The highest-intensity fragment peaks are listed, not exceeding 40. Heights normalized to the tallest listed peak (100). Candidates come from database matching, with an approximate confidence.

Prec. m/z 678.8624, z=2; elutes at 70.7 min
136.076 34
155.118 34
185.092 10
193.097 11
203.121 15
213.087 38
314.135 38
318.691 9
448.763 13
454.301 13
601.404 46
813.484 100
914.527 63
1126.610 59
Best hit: VMPDTPDILLSR
Est. probability: 90%
Not ruled out: nothing close
Modified residues: none; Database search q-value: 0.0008; Species: Mus musculus; Precursor neutral mass: 1355.710 Da
Fragment assignments:
813.484  y7+
914.527  y8+
1126.610  y10+
601.404  y5+
213.087  internal-PD
314.135  internal-PDT
203.121  a2+
448.763  y8-H2O++
185.092  internal-PD-CO

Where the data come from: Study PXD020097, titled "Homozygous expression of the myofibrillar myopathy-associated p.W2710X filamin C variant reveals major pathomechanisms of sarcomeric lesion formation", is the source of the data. The sample derives from Mus musculus. The sample: material: soleus muscle fiber sarcoplasm, laser-microdissected; extract: tryptic digest. The protease here was trypsin. The mass spectrometer used for acquisition was Q Exactive.